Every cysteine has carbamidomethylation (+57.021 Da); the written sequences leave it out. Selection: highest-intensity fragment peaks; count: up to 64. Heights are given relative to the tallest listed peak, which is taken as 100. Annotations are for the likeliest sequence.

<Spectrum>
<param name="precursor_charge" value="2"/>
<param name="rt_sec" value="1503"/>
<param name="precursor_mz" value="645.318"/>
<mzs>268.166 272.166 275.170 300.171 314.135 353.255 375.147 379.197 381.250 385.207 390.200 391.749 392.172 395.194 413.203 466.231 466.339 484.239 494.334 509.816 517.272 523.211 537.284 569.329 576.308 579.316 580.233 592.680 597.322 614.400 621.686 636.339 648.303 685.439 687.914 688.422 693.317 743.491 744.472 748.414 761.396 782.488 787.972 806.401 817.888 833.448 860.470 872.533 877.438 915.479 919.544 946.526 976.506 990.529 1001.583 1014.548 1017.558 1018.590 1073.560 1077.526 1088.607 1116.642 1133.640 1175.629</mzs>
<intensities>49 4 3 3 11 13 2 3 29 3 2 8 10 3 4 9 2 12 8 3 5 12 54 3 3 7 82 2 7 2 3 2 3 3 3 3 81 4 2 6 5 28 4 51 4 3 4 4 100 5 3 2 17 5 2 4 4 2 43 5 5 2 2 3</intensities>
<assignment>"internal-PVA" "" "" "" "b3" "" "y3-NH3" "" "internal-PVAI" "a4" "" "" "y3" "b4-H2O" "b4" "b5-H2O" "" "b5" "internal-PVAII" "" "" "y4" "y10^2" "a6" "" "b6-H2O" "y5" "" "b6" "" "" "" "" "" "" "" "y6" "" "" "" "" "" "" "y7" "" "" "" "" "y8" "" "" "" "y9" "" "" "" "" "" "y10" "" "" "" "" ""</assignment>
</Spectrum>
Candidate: SEPVAIIGMGCR (prob. 99%)
Elemental formula: C53H92N16O17S2; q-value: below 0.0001; Observed mass: 1288.621 Da
Probable co-eluting peptide: ASAESIKLDVHPANLIVR [z=3] - y5 614.40, y6 685.44, y7 782.49, b9 915.48, y8 919.54, b10 1014.55, y10 1133.64

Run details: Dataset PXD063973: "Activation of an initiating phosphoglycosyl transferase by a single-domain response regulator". The sample was taken from Myxococcus xanthus DK 1622. Recorded for this sample: strain: DK1622 background; material: cells. The sample was digested using trypsin. Instrument and fragmentation method: Orbitrap Exploris 480, HCD.